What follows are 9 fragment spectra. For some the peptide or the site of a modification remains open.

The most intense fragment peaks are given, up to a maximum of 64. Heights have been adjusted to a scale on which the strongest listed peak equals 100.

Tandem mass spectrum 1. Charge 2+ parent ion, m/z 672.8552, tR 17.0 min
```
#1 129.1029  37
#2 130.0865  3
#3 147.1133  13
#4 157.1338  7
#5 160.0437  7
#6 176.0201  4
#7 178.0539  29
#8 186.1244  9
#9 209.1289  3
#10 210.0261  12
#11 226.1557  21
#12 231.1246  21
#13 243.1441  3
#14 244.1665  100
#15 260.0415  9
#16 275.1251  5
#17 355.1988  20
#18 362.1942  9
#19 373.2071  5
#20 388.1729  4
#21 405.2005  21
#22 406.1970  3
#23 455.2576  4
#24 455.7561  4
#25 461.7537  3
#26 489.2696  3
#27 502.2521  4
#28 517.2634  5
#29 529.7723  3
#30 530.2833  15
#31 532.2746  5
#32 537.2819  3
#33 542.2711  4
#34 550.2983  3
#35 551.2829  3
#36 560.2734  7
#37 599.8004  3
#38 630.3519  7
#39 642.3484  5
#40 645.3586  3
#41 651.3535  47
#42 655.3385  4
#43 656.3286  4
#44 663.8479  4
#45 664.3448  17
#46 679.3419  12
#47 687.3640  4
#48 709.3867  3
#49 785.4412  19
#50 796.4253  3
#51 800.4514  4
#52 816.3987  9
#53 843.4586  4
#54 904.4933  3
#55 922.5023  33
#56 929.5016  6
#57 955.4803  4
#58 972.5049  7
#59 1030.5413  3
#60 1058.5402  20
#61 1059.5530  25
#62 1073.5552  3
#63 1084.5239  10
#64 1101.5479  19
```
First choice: [Carbamyl]-GGKHHLGLEEPK
Conf.: low, 60%
Other candidates: GGK[Carbamyl]HHLGLEEPK [very low, 20%]; none of these [very low, 20%]
Same sequence; the site is what is uncertain.
Neutral mass: 1343.696 Da
Annotated peaks (best match): 147.1133: y1, 244.1665: y2, 373.2071: y3, 502.2521: y4, 785.4412: y7, 922.5023: y8, 461.7537: y8^2+, 1059.5530: y9, 530.2833: y9^2+, 560.2734: b5, 843.4586: b8, 972.5049: b9, 1101.5479: b10, 551.2829: b10^2+, 599.8004: b11^2+, 129.1029: y1-H2O, 130.0865: y1-NH3, 226.1557: y2-H2O, 355.1988: y3-H2O, 904.4933: y8-H2O, 405.2005: b4-H2O, 655.3385: b6-H2O, 656.3286: b6-NH3, 955.4803: b9-NH3, 1084.5239: b10-NH3, 542.2711: b10-H2O^2+, 532.2746: a5, 1073.5552: a10, 663.8479: precursor-H2O^2+, 664.3448: precursor-NH3^2+, 186.1244: int GK, 275.1251: int HH

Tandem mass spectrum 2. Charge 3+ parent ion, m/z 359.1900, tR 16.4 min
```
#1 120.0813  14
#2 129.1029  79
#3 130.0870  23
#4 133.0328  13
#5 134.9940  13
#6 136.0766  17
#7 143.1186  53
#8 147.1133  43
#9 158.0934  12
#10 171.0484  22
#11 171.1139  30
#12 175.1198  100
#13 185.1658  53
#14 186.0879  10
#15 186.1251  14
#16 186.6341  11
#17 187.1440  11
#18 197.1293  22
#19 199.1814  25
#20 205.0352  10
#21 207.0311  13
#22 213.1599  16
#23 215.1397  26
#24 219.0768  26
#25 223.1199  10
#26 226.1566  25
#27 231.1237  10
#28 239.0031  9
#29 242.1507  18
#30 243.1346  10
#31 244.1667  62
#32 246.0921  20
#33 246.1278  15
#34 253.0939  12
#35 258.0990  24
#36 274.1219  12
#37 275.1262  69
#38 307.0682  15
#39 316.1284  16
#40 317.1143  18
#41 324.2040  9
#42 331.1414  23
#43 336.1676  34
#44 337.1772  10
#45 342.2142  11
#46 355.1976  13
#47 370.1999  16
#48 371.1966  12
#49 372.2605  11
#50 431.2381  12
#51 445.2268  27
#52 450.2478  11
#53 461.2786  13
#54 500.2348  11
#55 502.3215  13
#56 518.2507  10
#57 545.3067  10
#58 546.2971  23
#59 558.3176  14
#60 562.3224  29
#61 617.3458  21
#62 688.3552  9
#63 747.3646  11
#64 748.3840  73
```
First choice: HHLGLEEP[Oxidation]K
Conf.: low, 40%
Other candidates: none of these [low, 60%]
Neutral mass: 1074.548 Da
Annotated peaks: 147.1133: y1, 518.2507: y4, 688.3552: y6, 275.1262: b2, 223.1199: b4^2+, 558.3176: b5, 129.1029: y1-H2O, 130.0870: y1-NH3, 242.1507: y2-H2O, 243.1346: y2-NH3, 371.1966: y3-H2O, 500.2348: y4-H2O, 336.1676: y6-NH3^2+, 370.1999: b3-H2O

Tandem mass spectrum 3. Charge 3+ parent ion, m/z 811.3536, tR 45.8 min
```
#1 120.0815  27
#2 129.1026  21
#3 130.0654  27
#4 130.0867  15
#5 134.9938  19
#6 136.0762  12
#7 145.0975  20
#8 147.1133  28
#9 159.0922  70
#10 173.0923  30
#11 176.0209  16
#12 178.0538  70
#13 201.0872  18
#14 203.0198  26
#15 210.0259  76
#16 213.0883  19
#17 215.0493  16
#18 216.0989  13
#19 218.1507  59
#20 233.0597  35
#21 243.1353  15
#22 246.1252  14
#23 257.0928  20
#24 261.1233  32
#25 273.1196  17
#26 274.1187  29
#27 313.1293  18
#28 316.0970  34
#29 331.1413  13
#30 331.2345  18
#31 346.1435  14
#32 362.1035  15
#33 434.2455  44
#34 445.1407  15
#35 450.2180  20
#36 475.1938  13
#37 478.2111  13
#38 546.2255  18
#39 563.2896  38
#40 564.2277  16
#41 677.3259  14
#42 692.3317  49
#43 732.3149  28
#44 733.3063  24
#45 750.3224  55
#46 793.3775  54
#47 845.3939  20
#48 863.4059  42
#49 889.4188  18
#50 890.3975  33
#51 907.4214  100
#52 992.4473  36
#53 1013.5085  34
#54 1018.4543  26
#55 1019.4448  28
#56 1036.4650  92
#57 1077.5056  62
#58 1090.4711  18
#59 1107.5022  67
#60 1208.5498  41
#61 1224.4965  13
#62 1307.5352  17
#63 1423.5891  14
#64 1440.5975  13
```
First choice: WSGFSGGAIECETAENTEECIAK
Conf.: very high, 99%
Other candidates: none in contention
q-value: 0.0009; Protein match: Serotransferrin (TF, Q29443); Residues: 380-402; Taxon: Bos taurus; Neutral mass: 2431.039 Da
Annotated peaks: 147.1133: y1, 218.1507: y2, 331.2345: y3, 434.2455: y4, 563.2896: y5, 692.3317: y6, 793.3775: y7, 907.4214: y8, 1036.4650: y9, 1107.5022: y10, 1208.5498: y11, 1440.5975: y13, 274.1187: b2, 331.1413: b3, 478.2111: b4, 750.3224: b8, 863.4059: b9, 992.4473: b10, 1224.4965: b12, 129.1026: y1-H2O, 130.0867: y1-NH3, 889.4188: y8-H2O, 890.3975: y8-NH3, 1018.4543: y9-H2O, 1019.4448: y9-NH3, 1090.4711: y10-NH3, 313.1293: b3-H2O, 732.3149: b8-H2O, 845.3939: b9-H2O, 1307.5352: b13-H2O, 246.1252: a2, 450.2180: a4, 145.0975: int TA-CO, 173.0923: int TA, 201.0872: int AE, 215.0493: int EC-H2O, 216.0989: int NT, 233.0597: int EC, 243.1353: int IE, 273.1196: int SGGA, 346.1435: int IEC, 362.1035: int ECE, 120.0815: immonium F, 159.0922: immonium W

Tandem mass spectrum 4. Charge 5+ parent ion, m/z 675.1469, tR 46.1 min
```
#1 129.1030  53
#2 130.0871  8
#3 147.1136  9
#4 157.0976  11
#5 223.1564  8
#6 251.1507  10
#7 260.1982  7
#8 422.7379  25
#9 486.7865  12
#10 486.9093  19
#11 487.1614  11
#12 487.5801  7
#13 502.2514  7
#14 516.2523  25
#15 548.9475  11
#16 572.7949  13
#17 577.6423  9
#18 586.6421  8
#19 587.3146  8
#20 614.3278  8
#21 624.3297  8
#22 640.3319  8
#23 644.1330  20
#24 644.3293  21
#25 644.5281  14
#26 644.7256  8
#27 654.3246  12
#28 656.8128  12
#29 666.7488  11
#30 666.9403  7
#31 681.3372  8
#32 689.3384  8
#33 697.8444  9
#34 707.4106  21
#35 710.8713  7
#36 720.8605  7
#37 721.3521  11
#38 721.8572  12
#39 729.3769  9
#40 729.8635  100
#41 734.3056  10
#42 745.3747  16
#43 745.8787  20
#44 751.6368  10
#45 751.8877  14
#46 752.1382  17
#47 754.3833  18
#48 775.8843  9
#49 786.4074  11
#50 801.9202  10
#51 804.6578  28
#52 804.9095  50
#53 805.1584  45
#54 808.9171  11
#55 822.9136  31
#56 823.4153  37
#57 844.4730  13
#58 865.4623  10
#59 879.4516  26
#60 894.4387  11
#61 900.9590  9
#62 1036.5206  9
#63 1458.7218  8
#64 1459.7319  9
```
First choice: [Carbamyl]-LPDERGPLEHLYSLHIPNC[Carbamidomethyl]DKHGLYNLK
Conf.: very low, 30%
Other candidates: none of these [moderate, 70%]
Neutral mass: 3370.698 Da
Annotated peaks: 147.1136: y1, 260.1982: y2, 707.4106: y6, 844.4730: y7, 422.7379: y7^2+, 486.7865: y8^2+, 681.3372: y11^2+, 1458.7218: y12, 729.8635: y12^2+, 486.9093: y12^3+, 786.4074: y13^2+, 1036.5206: y17^2+, 157.0976: b1, 654.3246: b5, 775.8843: b13^2+, 900.9590: b15^2+, 130.0871: y1-NH3, 720.8605: y12-H2O^2+, 721.3521: y12-NH3^2+, 823.4153: b14-H2O^2+, 129.1030: a1, 487.1614: int PNC[Carbamidomethyl]D, 721.8572: y12-NH3^2+ isotope, 1459.7319: y12 isotope

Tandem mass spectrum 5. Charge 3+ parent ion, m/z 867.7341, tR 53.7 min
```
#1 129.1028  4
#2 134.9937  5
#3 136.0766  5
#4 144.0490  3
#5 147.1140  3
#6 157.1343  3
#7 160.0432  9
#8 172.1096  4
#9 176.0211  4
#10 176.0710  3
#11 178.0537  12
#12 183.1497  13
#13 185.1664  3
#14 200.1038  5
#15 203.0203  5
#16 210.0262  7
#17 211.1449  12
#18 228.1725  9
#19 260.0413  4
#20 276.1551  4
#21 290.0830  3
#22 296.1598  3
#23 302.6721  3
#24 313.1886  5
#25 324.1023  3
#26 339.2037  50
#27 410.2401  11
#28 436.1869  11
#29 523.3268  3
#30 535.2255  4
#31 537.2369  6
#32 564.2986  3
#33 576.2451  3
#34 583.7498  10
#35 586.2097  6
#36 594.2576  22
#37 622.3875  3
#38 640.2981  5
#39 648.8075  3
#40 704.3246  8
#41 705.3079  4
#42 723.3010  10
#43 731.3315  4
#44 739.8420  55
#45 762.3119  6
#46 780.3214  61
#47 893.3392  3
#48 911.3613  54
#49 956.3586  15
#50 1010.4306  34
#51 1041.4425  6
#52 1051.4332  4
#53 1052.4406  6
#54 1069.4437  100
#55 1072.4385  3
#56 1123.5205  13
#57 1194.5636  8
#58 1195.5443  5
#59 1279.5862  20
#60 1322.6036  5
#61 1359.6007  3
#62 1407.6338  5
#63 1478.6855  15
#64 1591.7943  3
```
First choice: none found
Neutral mass: 2600.180 Da

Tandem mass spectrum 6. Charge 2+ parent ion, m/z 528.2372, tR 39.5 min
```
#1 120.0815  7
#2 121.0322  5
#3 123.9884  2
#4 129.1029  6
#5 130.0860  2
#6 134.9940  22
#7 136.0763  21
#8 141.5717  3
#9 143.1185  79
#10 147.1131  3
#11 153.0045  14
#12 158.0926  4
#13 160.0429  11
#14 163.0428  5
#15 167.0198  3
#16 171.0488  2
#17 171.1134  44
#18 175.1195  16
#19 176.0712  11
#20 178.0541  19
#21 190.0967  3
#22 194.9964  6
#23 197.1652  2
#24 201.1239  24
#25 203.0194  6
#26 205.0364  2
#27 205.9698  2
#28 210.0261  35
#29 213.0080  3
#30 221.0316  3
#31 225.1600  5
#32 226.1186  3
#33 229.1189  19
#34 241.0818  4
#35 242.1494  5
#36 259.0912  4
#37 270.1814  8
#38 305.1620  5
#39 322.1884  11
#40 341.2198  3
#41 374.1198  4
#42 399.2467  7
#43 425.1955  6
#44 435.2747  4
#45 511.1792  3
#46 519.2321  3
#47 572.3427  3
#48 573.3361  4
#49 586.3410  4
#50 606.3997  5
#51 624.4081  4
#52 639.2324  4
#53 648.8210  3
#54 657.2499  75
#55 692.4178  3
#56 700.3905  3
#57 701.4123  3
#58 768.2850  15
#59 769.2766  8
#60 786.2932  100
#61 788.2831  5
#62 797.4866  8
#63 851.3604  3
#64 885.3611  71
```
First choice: GIVEECCFR
Conf.: very high, 99%
Other candidates: none in contention
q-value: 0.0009; Protein match: Insulin-like growth factor 2 (IGF2, P01344); Residues: 65-73; Taxon: Homo sapiens; Neutral mass: 1054.460 Da
Annotated peaks: 175.1195: y1, 322.1884: y2, 425.1955: y3, 657.2499: y5, 786.2932: y6, 885.3611: y7, 171.1134: b2, 270.1814: b3, 158.0926: y1-NH3, 305.1620: y2-NH3, 511.1792: y4-NH3, 768.2850: y6-H2O, 143.1185: a2, 519.2321: precursor-H2O^2+, 201.1239: int VE-CO, 229.1189: int VE, 241.0818: int EE-H2O, 259.0912: int EE, 120.0815: immonium F

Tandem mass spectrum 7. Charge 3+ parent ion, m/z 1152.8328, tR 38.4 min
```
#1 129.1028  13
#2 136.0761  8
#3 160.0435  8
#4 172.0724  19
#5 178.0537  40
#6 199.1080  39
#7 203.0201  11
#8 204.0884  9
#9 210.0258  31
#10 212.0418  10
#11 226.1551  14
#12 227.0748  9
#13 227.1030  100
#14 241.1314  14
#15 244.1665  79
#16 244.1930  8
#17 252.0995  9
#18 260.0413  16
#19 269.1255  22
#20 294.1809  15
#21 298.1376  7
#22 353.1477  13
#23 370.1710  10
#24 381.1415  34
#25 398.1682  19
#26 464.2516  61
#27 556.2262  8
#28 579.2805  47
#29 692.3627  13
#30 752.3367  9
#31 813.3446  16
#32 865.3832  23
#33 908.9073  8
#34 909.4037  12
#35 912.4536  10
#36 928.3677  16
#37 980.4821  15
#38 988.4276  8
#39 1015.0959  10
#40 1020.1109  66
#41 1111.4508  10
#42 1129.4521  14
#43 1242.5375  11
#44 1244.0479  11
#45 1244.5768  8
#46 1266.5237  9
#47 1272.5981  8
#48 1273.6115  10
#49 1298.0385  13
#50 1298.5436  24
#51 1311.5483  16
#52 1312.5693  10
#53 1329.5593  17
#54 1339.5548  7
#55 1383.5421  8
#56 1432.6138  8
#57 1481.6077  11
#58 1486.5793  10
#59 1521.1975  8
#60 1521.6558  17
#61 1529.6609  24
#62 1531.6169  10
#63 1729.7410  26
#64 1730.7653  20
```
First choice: GNPEPPVSGEMDDNSLSPEAC[Carbamidomethyl]YEC[Carbamidomethyl]KIN[Deamidated]GYPK via the M+1 peak
Conf.: high, 90%
Other candidates: none in contention
Protein match: Fibrillin-1 (FBN1, P35555); Residues: 2695-2725; Taxon: Homo sapiens; Neutral mass: 3455.477 Da (M+1 peak)
Annotated peaks: 244.1665: y2, 464.2516: y4, 579.2805: y5, 692.3627: y6, 980.4821: y8, 1272.5981: y10, 1432.6138: y11, 752.3367: y12^2+, 865.3832: y14^2+, 908.9073: y15^2+, 1339.5548: y23^2+, 1529.6609: y27^2+, 172.0724: b2, 269.1255: b3, 398.1682: b4, 129.1028: y1-H2O, 226.1551: y2-H2O, 252.0995: b3-NH3, 381.1415: b4-NH3, 241.1314: a3, 370.1710: a4, 294.1809: int PPV, 136.0761: immonium Y, 909.4037: y15^2+ isotope, 1273.6115: y10 isotope

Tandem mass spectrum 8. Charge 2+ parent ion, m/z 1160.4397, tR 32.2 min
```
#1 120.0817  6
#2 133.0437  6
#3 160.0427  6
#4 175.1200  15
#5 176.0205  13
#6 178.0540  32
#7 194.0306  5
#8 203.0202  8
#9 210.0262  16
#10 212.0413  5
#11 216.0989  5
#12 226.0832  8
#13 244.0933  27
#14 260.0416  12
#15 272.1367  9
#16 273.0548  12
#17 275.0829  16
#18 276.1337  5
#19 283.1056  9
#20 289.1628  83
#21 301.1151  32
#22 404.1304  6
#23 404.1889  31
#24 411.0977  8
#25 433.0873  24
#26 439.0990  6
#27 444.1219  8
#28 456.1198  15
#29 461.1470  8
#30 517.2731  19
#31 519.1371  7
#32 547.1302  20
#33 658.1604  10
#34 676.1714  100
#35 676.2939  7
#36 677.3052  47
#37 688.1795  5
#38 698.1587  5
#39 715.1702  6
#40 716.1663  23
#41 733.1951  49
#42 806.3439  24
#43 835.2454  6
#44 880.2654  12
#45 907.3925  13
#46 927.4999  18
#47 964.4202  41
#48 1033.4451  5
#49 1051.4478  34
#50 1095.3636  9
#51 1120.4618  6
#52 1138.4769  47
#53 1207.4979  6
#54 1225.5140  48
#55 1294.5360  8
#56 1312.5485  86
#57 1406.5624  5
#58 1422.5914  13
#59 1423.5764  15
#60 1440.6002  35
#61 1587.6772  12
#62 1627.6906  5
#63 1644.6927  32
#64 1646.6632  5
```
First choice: C[Pyro-carbamidomethyl]EC[Carbamidomethyl]NEGFQSSSSGTEC[Carbamidomethyl]LDNR
Conf.: moderate, 75%
Other candidates: none of these [very low, 25%]
Neutral mass: 2318.865 Da
Annotated peaks: 175.1200: y1, 289.1628: y2, 404.1889: y3, 517.2731: y4, 677.3052: y5, 806.3439: y6, 907.3925: y7, 964.4202: y8, 1051.4478: y9, 1138.4769: y10, 1225.5140: y11, 1312.5485: y12, 1440.6002: y13, 1587.6772: y14, 1644.6927: y15, 273.0548: b2, 433.0873: b3, 547.1302: b4, 676.1714: b5, 733.1951: b6, 880.2654: b7, 1095.3636: b9, 272.1367: y2-NH3, 1033.4451: y9-H2O, 1120.4618: y10-H2O, 1207.4979: y11-H2O, 1294.5360: y12-H2O, 1422.5914: y13-H2O, 1423.5764: y13-NH3, 1627.6906: y15-NH3, 658.1604: b5-H2O, 716.1663: b6-NH3, 519.1371: a4, 216.0989: int QS, 226.0832: int NE-H2O, 244.0933: int NE, 275.0829: int C[Carbamidomethyl]N, 276.1337: int FQ, 283.1056: int NEG-H2O, 301.1151: int NEG, 461.1470: int C[Carbamidomethyl]NEG, 120.0817: immonium F, 133.0437: immonium C(cam)

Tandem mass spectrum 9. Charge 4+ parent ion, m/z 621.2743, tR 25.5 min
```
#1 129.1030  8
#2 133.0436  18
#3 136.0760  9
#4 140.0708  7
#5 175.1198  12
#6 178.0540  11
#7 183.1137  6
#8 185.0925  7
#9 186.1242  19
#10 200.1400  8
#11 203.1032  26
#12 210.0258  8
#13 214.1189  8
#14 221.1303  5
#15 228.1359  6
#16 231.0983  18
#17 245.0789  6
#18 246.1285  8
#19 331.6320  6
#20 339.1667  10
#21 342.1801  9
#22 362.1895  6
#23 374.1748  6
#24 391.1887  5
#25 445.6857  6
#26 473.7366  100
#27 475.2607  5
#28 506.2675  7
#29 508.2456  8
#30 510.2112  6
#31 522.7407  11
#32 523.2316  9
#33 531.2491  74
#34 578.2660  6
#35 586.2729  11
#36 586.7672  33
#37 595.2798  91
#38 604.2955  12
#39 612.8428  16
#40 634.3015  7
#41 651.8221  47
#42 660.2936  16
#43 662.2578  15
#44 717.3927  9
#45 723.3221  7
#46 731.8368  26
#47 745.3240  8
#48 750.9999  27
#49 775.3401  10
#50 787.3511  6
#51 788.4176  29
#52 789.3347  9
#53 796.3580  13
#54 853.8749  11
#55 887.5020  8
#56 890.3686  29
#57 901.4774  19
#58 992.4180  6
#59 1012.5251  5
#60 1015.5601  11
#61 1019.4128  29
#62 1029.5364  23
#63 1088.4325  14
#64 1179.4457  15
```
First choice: TEC[Carbamidomethyl]RDIDEC[Carbamidomethyl]LQN[Deamidated]GRIC[Carbamidomethyl]NNGR via the M+1 peak
Conf.: high, 85%
Other candidates: none of these [very low, 15%]
Protein match: Fibrillin-1 (FBN1, P35555); Residues: 526-545; Taxon: Homo sapiens; Neutral mass: 2481.068 Da (M+1 peak)
Annotated peaks: 175.1198: y1, 473.7366: y8^2+, 531.2491: y9^2+, 595.2798: y10^2+, 651.8221: y11^2+, 731.8368: y12^2+, 796.3580: y13^2+, 853.8749: y14^2+, 750.9999: y18^3+, 231.0983: b2, 662.2578: b5, 331.6320: b5^2+, 775.3401: b6, 890.3686: b7, 445.6857: b7^2+, 1019.4128: b8, 510.2112: b8^2+, 1179.4457: b9, 522.7407: y9-NH3^2+, 586.7672: y10-NH3^2+, 723.3221: y12-NH3^2+, 787.3511: y13-H2O^2+, 203.1032: a2, 245.0789: int DE, 133.0436: immonium C(cam)

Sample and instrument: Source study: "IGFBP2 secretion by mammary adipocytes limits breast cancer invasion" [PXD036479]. Source species: Homo sapiens. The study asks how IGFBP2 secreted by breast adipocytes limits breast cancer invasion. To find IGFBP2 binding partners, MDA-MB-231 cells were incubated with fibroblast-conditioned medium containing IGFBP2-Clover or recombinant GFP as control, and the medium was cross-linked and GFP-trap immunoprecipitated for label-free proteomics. Experimental condition: material: conditioned medium; extract: GFP-trap immunoprecipitation after DTBP cross-linking. The protease used was trypsin. The peptide ions were fragmented by HCD; the mass spectrometer was Q Exactive HF.